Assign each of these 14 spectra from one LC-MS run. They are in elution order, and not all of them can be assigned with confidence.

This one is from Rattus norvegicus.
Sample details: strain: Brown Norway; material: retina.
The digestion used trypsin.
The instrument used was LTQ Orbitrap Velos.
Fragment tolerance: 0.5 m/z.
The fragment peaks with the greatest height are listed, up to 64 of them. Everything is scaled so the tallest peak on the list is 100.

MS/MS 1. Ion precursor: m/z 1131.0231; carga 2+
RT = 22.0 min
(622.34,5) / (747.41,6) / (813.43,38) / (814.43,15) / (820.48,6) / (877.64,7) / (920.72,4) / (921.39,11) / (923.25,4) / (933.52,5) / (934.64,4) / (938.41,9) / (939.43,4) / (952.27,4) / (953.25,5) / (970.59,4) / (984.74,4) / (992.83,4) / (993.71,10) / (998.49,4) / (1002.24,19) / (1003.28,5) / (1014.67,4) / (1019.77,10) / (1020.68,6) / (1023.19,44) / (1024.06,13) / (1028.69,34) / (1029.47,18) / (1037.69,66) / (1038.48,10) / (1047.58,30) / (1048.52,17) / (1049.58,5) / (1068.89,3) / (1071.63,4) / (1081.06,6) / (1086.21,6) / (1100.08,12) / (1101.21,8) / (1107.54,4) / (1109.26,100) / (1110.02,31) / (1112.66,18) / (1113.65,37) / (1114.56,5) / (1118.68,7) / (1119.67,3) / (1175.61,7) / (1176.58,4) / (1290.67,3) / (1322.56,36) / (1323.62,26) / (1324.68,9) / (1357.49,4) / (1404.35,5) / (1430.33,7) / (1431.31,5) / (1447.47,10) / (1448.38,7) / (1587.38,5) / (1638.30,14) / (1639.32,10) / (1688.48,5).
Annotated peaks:
1118.68  y11
1290.67  y13 +TA
970.59  b10
1071.63  b11 +T
1357.49  b14 +ASK
1002.24  b20^2+
1037.69  b21^2+ +A
952.27  b10-18
953.25  b10-17
1119.67  y11 isotope
Hits: {"NPLGDDEASATASKTETSQVAPA via the M+1 peak": 0.25, "NPLGDDEASATASKTETSQ(deam)VAPA": 0.15, "other": 0.60}
Either deamidation, or the instrument picked a heavier isotope.
Precursor neutral mass: 2260.032 Da (M+1 peak)

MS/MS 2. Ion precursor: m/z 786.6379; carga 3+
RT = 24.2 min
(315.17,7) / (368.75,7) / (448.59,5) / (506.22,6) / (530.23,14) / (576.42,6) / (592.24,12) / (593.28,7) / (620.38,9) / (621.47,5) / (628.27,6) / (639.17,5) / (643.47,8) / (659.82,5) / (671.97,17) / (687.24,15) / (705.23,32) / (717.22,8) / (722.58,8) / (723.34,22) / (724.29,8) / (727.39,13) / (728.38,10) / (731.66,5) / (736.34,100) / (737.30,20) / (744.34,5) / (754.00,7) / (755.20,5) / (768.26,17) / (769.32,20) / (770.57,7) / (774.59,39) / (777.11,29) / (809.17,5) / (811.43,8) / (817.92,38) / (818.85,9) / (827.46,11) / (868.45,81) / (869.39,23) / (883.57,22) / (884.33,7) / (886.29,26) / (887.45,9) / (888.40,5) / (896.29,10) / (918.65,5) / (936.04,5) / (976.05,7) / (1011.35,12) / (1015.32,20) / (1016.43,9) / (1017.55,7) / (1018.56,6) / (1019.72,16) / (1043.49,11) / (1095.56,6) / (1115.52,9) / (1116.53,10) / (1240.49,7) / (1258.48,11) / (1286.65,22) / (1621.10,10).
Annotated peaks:
639.17  y5
736.34  y6 +P
368.75  y6^2+
896.29  y7 +C(cam)
448.59  y7^2+
1011.35  y8 +D
506.22  y8^2+
671.97  y11^2+ +TTE
817.92  y13^2+ +YE
883.57  y14^2+ +M
976.05  y16^2+ +GQ
1019.72  y17^2+ +S
592.24  b6
723.34  b7 +M
886.29  b8 +Y
1015.32  b9 +E
1116.53  b10 +T
811.43  b14^2+
727.39  y12-18^2+
705.23  b7-18
868.45  b8-18
724.29  b7 isotope
737.30  y6 isotope
869.39  b8-18 isotope
887.45  b8 isotope
1016.43  b9 isotope
Hits: {"GDFSGQMYETTEDC(cam)PSTM(ox)ER via the M+1 peak": 0.99}
Mods: carbamidomethylation on C14 and oxidation on M18
Share of listed intensity explained: 59%
Protein: Gamma-crystallin S (Crygs, P0C5E9)
Species: Rattus norvegicus
Precursor neutral mass: 2356.892 Da (M+1 peak)

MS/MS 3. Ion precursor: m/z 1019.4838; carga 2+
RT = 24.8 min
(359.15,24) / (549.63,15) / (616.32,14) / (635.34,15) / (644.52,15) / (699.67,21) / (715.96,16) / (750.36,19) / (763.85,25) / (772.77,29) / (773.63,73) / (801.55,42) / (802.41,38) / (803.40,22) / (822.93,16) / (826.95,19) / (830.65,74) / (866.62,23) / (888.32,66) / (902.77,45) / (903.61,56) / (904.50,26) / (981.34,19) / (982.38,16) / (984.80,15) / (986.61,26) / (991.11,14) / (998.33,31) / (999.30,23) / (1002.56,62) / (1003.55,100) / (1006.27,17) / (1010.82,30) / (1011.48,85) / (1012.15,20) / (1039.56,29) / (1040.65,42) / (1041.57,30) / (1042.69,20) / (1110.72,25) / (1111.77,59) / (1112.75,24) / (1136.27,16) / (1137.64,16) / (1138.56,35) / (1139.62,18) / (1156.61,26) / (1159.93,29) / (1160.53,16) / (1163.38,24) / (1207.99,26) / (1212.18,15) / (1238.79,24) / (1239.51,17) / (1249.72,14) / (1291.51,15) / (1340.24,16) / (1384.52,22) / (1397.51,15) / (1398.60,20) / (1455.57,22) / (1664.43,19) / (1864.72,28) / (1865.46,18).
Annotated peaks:
616.32  y5
801.55  y7 +GQ
902.77  y8 +T
1039.56  y9 +H
1110.72  y10 +A
1239.51  y11 +Q(deam)
699.67  y13^2+ +GT
830.65  y15^2+ +DF
981.34  b9-18
1010.82  p-18^2+
Hits: {"TYNDFGTQ(deam)AHTGQLQSIR": 0.55, "TYNDFGTQAHTGQ(deam)LQSIR": 0.30, "other": 0.15}
The doubt is over which residue is modified.
Protein: Beta-crystallin A2 (Cryba2, F7ET28)
Species: Rattus norvegicus
Precursor neutral mass: 2036.953 Da

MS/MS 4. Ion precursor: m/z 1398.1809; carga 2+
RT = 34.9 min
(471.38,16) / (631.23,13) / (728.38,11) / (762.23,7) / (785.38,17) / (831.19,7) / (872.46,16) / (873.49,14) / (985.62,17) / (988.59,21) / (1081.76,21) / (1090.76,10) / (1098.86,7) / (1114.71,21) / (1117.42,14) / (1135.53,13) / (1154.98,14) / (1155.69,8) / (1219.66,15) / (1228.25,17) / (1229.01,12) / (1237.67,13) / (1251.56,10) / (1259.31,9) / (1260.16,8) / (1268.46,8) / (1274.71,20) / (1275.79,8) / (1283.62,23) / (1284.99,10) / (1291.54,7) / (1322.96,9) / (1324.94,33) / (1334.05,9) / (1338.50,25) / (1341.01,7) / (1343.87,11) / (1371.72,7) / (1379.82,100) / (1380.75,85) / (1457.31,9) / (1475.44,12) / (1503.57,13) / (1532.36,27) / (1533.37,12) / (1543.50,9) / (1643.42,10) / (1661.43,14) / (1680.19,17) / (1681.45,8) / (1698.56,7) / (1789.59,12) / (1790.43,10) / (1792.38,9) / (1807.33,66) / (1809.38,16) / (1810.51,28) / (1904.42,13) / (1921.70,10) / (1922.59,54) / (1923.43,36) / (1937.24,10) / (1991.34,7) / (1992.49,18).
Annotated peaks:
471.38  y4
631.23  y5 +C(cam)
728.38  y6 +P
785.38  y7 +G
872.46  y8 +S
985.62  y9 +L
1114.71  y10 +E
1251.56  y11 +H
1338.50  y12 +S
831.19  y15^2+ +QGH
1922.59  y17 +N(deam)F
1090.76  y19^2+ +QE
1154.98  y20^2+ +E
1284.99  y22^2+ +IF
988.59  b8
1135.53  b9 +F
1324.94  b23^2+
1219.66  y21-18^2+
1117.42  b9-18
1923.43  y17 isotope
Hits: {"IIIFEQEN(deam)FQGHSHELSGPC(cam)PNLK": 0.80, "IIIFEQ(deam)ENFQGHSHELSGPC(cam)PNLK": 0.10, "IIIFEQENFQ(deam)GHSHELSGPC(cam)PNLK": 0.05}
The doubt is over which residue is modified.
Protein: Beta-crystallin B2 (Crybb2, P62697)
Species: Rattus norvegicus
Precursor neutral mass: 2794.347 Da

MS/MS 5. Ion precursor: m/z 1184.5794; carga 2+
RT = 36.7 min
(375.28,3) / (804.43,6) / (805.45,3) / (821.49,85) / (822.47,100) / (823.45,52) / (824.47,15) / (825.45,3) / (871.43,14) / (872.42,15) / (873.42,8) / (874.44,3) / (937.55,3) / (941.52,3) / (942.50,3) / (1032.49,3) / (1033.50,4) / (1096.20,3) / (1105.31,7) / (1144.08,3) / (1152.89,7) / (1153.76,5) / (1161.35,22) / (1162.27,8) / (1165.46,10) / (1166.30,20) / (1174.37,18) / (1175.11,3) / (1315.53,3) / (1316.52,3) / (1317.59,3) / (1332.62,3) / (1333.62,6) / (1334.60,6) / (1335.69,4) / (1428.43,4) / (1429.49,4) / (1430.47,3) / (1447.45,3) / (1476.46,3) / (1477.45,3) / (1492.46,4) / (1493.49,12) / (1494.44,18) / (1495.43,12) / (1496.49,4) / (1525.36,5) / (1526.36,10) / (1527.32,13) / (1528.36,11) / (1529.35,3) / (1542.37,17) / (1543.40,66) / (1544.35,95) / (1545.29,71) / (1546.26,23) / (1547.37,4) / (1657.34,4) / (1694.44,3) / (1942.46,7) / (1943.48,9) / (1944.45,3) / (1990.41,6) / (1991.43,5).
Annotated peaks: no assignments
Hits: unidentified
Precursor neutral mass: 2367.144 Da

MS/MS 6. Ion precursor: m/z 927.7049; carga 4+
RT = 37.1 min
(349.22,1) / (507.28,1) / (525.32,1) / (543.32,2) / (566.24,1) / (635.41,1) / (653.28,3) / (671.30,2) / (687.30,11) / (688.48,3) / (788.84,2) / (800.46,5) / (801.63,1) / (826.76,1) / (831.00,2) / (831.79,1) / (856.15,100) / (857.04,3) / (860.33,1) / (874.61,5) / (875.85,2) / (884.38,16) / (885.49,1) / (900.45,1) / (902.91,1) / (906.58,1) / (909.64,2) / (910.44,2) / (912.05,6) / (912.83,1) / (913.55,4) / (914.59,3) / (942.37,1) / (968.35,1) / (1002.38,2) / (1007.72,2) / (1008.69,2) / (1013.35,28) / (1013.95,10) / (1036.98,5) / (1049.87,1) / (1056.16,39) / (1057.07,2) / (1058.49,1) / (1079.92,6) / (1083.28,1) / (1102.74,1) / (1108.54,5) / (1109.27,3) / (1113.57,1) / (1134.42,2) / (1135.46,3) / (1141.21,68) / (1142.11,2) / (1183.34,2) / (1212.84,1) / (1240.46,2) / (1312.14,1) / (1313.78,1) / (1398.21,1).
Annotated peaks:
687.30  y6
800.46  y7 +L
913.55  y8 +I
788.84  y21^3+
1013.35  y27^3+
1036.98  y28^3+ +A
1056.16  y29^3+ +G
1108.54  y31^3+ +SA
543.32  b6
671.30  b8 +GA
1008.69  y9-18
653.28  b8-18
1141.21  b22^2+ or y32^3+
688.48  y6 isotope
801.63  y7 isotope
Hits: {"SSLPSAGAPDAEFNPNTDHTRDNAQ(deam)SLILPQLSSR": 0.25, "SSLPSAGAPDAEFNPNTDHTRDN(deam)AQSLILPQLSSR": 0.20, "SSLPSAGAPDAEFNPNTDHTR(cit)DNAQSLILPQLSSR": 0.20, "SSLPSAGAPDAEFNPN(deam)TDHTRDNAQSLILPQLSSR": 0.15, "other": 0.20}
The doubt is over which residue is modified.
Precursor neutral mass: 3706.790 Da

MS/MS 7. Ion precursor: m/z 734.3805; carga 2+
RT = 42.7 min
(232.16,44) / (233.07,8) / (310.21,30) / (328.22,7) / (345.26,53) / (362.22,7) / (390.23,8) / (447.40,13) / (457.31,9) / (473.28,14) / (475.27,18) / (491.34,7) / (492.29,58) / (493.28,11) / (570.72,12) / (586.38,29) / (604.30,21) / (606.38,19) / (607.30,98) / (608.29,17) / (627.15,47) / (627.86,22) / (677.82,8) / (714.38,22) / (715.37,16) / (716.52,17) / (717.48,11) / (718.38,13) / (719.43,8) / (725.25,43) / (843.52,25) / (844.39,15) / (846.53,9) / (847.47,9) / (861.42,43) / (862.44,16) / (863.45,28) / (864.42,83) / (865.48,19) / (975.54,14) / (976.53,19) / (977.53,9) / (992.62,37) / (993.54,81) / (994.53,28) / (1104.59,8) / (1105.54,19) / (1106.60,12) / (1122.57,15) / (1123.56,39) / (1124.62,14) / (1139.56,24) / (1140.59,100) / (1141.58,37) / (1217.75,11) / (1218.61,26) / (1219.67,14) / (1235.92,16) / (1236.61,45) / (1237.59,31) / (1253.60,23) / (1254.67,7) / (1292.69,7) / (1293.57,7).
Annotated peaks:
232.16  y2 +GR
345.26  y3 +L
492.29  y4 +F
607.30  y5 +N(deam)
864.42  y7 +QE
993.54  y8 +E
1140.59  y9 +F
570.72  y9^2+
1253.60  y10 +I
627.15  y10^2+
677.82  y11^2+ +T
475.27  b4
604.30  b5 +E
861.42  b7 +QE
976.53  b8 +N(deam)
1123.56  b9 +F
1236.61  b10 +L
1293.57  b11 +G
718.38  y6-18
310.21  b3-18
457.31  b4-18
586.38  b5-18
714.38  b6-18
843.52  b7-18
1105.54  b9-18
1218.61  b10-18
725.25  p-18^2+
493.28  y4 isotope
608.29  y5 isotope
862.44  b7 isotope
865.48  y7 isotope
977.53  b8 isotope
994.53  y8 isotope
1106.60  b9-18 isotope
1124.62  b9 isotope
1141.58  y9 isotope
1219.67  b10-18 isotope
1237.59  b10 isotope
1254.67  y10 isotope
Hits: {"LTIFEQEN(deam)FLGR": 0.85, "LTIFEQ(deam)ENFLGR": 0.10}
The doubt is over which residue is modified.
Mods: deamidation on N8
Share of listed intensity explained: 78%
Protein: Beta-crystallin A4 (Cryba4, P56374)
Species: Rattus norvegicus
Precursor neutral mass: 1466.746 Da

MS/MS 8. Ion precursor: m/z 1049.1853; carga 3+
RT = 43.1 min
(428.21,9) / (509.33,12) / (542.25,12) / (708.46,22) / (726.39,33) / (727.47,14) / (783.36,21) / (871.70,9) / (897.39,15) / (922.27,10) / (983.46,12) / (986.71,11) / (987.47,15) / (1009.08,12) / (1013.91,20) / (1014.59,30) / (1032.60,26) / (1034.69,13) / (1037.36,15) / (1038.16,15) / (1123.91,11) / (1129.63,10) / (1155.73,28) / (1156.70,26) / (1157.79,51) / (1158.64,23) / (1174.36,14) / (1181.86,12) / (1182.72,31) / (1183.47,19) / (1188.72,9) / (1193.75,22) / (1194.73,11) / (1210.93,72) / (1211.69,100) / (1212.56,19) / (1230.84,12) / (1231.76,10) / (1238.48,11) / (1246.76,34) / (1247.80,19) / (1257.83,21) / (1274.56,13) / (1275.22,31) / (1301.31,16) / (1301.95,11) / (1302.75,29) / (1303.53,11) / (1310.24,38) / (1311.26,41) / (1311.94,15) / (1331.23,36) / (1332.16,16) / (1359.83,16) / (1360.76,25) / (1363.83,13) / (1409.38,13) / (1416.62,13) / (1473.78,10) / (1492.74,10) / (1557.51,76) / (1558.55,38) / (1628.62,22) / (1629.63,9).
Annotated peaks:
1416.62  y14
871.70  y17^2+ +SHT
1123.91  y21^2+
1331.23  y25^2+
1409.38  y27^2+ +GV
1628.62  b15
1363.83  b26-18^2+
1274.56  y24^2+ or b12-17
1473.78  y28^2+ or b14-18
1629.63  b15 isotope
Hits: {"QAEGVLSSQEYVLSHTEMPGTLQ(deam)AADAAIK": 0.30, "QAEGVLSSQ(deam)EYVLSHTEMPGTLQAADAAIK": 0.25, "other": 0.45}
The doubt is over which residue is modified.
Precursor neutral mass: 3144.534 Da

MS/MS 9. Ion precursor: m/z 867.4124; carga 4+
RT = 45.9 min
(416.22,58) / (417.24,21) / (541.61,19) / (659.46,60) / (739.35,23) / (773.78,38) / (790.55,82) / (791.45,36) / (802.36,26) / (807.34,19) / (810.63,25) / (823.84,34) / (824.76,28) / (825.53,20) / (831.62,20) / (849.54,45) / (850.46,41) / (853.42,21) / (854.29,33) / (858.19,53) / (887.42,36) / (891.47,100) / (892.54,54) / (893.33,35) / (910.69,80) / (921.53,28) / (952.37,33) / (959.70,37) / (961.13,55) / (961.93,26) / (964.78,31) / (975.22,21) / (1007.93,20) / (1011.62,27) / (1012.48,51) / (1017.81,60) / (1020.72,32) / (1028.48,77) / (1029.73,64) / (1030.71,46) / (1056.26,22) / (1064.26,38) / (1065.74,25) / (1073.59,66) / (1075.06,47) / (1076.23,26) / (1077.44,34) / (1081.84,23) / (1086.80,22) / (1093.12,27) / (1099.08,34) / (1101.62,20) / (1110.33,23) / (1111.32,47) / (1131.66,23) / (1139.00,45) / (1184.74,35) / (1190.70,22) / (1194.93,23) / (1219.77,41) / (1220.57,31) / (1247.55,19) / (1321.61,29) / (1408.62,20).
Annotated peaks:
416.22  y3 +LQR
659.46  y5 +QD
790.55  y6 +M
891.47  y7 +T
1028.48  y8 +H
910.69  y17^2+
961.13  y18^2+ +T
1139.00  y21^2+ +MSH
1194.93  y22^2+ +L
1007.93  y27^3+
1077.44  b9
1190.70  b10 +L
1321.61  b11 +M
1408.62  b12 +S
823.84  b14^2+ +HT
975.22  b18^2+
1075.06  b20^2+ +AE
1219.77  b23^2+ +AFA
1017.81  b28^3+
1101.62  b21-18^2+ or y30^3+
417.24  y3 isotope
791.45  y6 isotope
892.54  y7 isotope
Hits: {"YGSHKDLYILMSHTSGSAAEAFAHTMQDLQR via the M+1 peak": 0.85, "other": 0.15}
Mods: none
Share of listed intensity explained: 44%
Protein: Retinol-binding protein 3 (Rbp3, G3V8Q4)
Species: Rattus norvegicus
Precursor neutral mass: 3465.620 Da (M+1 peak)

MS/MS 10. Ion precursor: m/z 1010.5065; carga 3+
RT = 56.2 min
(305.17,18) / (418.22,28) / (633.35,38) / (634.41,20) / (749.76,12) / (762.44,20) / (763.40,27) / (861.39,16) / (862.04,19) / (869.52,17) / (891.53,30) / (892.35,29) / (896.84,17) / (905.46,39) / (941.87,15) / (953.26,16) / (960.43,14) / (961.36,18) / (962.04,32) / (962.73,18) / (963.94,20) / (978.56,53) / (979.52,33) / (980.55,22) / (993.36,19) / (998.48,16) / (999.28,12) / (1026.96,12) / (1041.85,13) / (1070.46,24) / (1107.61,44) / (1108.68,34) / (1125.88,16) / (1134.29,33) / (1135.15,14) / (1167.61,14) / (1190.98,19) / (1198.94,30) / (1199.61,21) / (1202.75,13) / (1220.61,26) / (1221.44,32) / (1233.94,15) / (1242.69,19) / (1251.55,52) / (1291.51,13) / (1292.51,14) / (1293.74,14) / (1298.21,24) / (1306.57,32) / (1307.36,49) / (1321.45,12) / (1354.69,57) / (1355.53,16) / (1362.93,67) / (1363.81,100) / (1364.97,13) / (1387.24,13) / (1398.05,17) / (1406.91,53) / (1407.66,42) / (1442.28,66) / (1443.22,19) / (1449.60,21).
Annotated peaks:
305.17  y3 +SAK
418.22  y4 +I
633.35  y6 +SQ
762.44  y7 +E
891.53  y8 +E
978.56  y9 +S
1107.61  y10 +E
1220.61  y11 +L
1291.51  y12 +A
905.46  b15^2+
962.04  b16^2+ +L
1026.96  b17^2+ +E
1070.46  b18^2+ +S
1242.69  b21^2+ +EES
1306.57  b22^2+ +Q
1362.93  b23^2+ +I
1406.91  b24^2+ +S
1442.28  b25^2+ +A
953.26  b16-18^2+
960.43  y17^2+ or y9-18
634.41  y6 isotope
979.52  y9 isotope
1108.68  y10 isotope
Hits: {"QLEDNIQRLEQ(deam)EIQALESEESQISAK": 0.20, "QLEDN(deam)IQRLEQEIQALESEESQISAK": 0.20, "Q(deam)LEDNIQRLEQEIQALESEESQISAK": 0.20, "QLEDNIQR(cit)LEQEIQALESEESQISAK": 0.15, "other": 0.25}
The doubt is over which residue is modified.
Precursor neutral mass: 3028.498 Da

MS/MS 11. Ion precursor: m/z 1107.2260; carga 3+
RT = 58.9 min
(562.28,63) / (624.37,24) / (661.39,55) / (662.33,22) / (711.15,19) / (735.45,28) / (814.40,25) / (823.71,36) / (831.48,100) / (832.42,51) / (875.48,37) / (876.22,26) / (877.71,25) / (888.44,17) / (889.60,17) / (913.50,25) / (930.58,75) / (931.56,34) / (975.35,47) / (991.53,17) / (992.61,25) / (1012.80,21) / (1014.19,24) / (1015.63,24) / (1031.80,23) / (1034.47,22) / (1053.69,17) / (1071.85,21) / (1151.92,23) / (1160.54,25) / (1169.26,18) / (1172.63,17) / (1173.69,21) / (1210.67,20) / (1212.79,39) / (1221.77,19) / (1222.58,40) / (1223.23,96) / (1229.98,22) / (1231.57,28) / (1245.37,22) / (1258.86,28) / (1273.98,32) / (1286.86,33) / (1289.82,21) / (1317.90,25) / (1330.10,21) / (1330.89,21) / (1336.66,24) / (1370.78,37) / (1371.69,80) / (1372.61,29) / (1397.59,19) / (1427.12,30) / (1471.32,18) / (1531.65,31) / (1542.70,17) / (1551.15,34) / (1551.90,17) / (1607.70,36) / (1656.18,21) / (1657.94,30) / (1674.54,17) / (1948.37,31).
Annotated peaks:
562.28  y4
661.39  y5 +V
831.48  y7 +GL
930.58  y8 +V
1173.69  y11 +SGV
1371.69  y13 +PT
1531.65  y14 +C(cam)
823.71  y15^2+ +N
975.35  y18^2+ +TAM
1031.80  y19^2+ +L
1222.58  y22^2+ +PVW
1286.86  y23^2+ +Q
875.48  b9
1370.78  b13
1542.70  b15 +TA
913.50  y8-17
1014.19  b19-18^2+
814.40  y7-17 or y15-18^2+
1330.10  y24^2+ or b26^2+
662.33  y5 isotope
832.42  y7 isotope
931.56  y8 isotope
1372.61  y13 isotope
Hits: {"SILATSSSQPVWLTAMNC(cam)PTSGVVGLVNC(cam)LR via the M+1 peak": 0.80, "SILATSSSQPVWLTAMN(deam)C(cam)PTSGVVGLVNC(cam)LR": 0.10}
Protein: Fatty acid synthase (Fasn, P12785)
Species: Rattus norvegicus
Precursor neutral mass: 3318.656 Da (M+1 peak)

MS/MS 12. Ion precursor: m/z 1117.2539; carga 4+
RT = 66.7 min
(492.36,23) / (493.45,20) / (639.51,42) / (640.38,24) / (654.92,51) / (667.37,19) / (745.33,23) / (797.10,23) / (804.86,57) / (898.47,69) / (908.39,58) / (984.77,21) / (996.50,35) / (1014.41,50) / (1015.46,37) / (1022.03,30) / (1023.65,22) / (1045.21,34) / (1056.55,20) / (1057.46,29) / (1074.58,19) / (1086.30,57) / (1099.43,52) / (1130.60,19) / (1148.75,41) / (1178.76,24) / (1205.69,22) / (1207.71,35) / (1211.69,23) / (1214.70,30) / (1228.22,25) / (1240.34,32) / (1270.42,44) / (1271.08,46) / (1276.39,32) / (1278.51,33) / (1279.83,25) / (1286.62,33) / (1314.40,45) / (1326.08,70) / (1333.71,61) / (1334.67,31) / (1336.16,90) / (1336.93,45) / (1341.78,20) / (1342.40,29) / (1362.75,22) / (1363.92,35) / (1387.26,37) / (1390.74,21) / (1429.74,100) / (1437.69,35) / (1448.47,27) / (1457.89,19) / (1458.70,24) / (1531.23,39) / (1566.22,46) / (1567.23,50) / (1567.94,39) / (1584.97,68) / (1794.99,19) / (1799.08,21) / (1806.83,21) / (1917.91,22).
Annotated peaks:
492.36  y4
639.51  y5 +F
1014.41  y8 +C(cam)SQ
1057.46  y18^2+
1278.51  y23^2+
1336.16  y24^2+ +D
1457.89  y26^2+ +GW
1531.23  y27^2+ +M(ox)
1045.21  y28^3+ +A
745.33  b7
908.39  b8 +Y
1205.69  b11 +PSL
1333.71  b12 +Q
667.37  b12^2+
804.86  b15^2+ +AM(ox)G
1794.99  b16 +W
1099.43  b20^2+
1148.75  b21^2+ +V
1362.75  b25^2+
984.77  b27^3+ +VQ
1056.55  b30^3+ +SGA
1276.39  b35^3+
1074.58  b10-18
1211.69  b23-18^2+
1015.46  y8 isotope
1334.67  b12 isotope
Hits: {"KGELSDDYPSLQAM(ox)GWDGTEVGSFHVQSGAWVC(cam)SQFPGYR via the M+1 peak": 0.85, "other": 0.15}
Mods: oxidation on M14 and carbamidomethylation on C33
Share of listed intensity explained: 40%
Protein: Beta-crystallin A4 (Cryba4, P56374)
Species: Rattus norvegicus
Precursor neutral mass: 4464.986 Da (M+1 peak)

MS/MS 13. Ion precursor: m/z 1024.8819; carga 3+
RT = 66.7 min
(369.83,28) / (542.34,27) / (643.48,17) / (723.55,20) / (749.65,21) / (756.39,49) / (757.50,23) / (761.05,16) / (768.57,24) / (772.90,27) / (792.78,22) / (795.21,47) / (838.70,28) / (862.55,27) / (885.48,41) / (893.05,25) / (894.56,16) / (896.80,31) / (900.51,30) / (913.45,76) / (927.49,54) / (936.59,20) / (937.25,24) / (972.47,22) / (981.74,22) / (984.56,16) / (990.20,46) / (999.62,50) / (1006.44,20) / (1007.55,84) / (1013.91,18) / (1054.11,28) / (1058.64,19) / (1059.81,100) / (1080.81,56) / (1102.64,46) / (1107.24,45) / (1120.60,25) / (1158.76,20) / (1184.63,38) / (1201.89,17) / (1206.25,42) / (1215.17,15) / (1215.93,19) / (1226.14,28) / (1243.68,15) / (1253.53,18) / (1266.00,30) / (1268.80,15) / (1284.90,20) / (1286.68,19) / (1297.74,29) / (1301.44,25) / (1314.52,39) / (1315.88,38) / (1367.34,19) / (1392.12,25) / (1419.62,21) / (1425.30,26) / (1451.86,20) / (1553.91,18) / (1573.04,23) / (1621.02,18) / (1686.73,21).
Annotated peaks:
542.34  y5
643.48  y6 +T
756.39  y7 +L
1314.52  y13
795.21  y16^2+ +TSS
1007.55  y20^2+
1058.64  b9
1268.80  b11 +PL
792.78  b14^2+ +TIT
1080.81  b20^2+
1158.76  b22^2+ +GV
772.90  b22^3+
1215.17  b23^2+ +L
1266.00  b24^2+ +T
894.56  y9-18
1184.63  y12-17
1297.74  y13-17
1206.25  b23-18^2+
757.50  y7 isotope
Hits: {"KYRIPADVDPLTITSSLSSDGVLTVNGPR via the M+1 peak": 0.25, "KYR(cit)IPADVDPLTITSSLSSDGVLTVNGPR": 0.10, "other": 0.65}
Either deamidation, or the instrument picked a heavier isotope.
Precursor neutral mass: 3071.624 Da (M+1 peak)

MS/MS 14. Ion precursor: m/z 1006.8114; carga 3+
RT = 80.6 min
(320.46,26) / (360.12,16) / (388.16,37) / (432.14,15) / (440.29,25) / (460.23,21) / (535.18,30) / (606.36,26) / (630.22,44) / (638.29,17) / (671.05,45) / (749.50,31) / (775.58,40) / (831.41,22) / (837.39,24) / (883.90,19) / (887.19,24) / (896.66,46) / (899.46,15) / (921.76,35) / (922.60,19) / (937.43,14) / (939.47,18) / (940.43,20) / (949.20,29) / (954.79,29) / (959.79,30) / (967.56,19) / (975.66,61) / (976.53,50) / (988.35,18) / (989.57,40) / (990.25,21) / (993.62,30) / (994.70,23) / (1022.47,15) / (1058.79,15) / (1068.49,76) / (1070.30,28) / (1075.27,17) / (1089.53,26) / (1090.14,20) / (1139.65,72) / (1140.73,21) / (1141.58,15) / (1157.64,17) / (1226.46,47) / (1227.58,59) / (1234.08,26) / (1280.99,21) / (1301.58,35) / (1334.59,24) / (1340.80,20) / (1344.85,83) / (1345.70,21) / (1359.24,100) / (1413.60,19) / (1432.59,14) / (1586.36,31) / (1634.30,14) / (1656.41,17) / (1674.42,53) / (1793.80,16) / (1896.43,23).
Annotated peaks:
388.16  y4
535.18  y5 +F
749.50  y7 +LT
1068.49  y10 +DGM(ox)
1139.65  y11 +A
1226.46  y12 +S
837.39  y16^2+
831.41  b7
1432.59  b13
940.43  b17^2+
975.66  b18^2+ +A
896.66  y8 or b16^2+
1140.73  y11 isotope
Hits: {"YRLPSN(deam)VDQSALSC(cam)SLSADGM(ox)LTFSGPK": 0.55, "YR(cit)LPSNVDQSALSC(cam)SLSADGM(ox)LTFSGPK": 0.20, "YRLPSNVDQ(deam)SALSC(cam)SLSADGM(ox)LTFSGPK": 0.05, "other": 0.20}
The doubt is over which residue is modified.
Precursor neutral mass: 3017.412 Da